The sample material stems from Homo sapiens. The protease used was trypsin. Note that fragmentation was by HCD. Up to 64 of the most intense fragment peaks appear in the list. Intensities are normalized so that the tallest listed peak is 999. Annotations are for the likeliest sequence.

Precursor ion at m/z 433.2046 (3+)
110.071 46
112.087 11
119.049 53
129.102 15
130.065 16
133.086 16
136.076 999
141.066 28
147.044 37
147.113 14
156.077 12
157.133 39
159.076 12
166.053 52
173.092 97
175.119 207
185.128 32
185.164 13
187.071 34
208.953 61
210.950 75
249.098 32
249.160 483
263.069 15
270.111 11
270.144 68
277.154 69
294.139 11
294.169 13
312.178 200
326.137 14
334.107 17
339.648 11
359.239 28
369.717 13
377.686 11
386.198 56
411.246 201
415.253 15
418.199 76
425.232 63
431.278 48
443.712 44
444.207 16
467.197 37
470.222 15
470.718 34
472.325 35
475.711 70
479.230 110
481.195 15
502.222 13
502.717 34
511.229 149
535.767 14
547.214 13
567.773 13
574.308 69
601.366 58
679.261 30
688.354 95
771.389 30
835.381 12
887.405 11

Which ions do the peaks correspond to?
175.119 y1 +R
312.178 y2 +H
411.246 y3 +V
574.308 y4 +Y
688.354 y5 +N
835.381 y6 +M[Oxidation]
418.199 y6++
475.711 y7++ +D
511.229 y8++ +A
567.773 y9++ +L
277.154 b2 +YL
294.169 y2-H2O
771.389 y6-CH4SO
386.198 y6-CH4SO++
443.712 y7-CH4SO++
467.197 y7-NH3++
479.230 y8-CH4SO++
502.222 y8-H2O++
502.717 y8-NH3++
249.160 a2
157.133 internal LA-CO
159.076 internal AD-CO
185.128 internal LA
187.071 internal AD
263.069 internal DM[Oxidation]
334.107 internal ADM[Oxidation]
110.071 imm(H)
112.087 imm(R-NH3)
136.076 imm(Y)

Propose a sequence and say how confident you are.
YLADM[Oxidation]NYVHR 99%